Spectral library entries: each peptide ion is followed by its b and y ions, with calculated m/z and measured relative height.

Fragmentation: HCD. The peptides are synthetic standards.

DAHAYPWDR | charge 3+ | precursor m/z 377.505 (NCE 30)
175.119/100% y1
287.143/10% y4++
290.146/44% y2
324.130/50% b3
395.167/63% b4
476.225/71% y3
558.231/26% b5
573.278/33% y4

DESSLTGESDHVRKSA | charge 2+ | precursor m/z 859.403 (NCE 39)
245.077/100% b2
305.182/6% y3
332.109/24% b3
419.141/7% b4
450.238/3% y8++
461.283/22% y4
543.270/8% y10++
560.352/19% y5
593.794/9% y11++
650.336/4% y12++
697.410/83% y6
812.437/8% y7
899.469/33% y8
1028.512/9% y9
1085.533/47% y10
1186.581/41% y11
1299.665/7% y12
1386.697/3% y13

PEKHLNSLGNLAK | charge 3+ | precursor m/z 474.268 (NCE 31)
147.113/76% y1
218.150/29% y2
227.103/37% b2
303.174/24% b5++
331.234/7% y3
355.198/13% b3
360.195/18% b6++
403.711/22% b7++
460.253/20% b8++
492.257/18% b4
502.298/72% y5
533.804/34% y10++
545.786/100% b10++
597.851/20% y11++
602.328/31% b11++
615.382/19% y6
637.846/16% b12++
662.373/42% y12++
702.414/39% y7
816.457/28% y8
1090.564/7% b10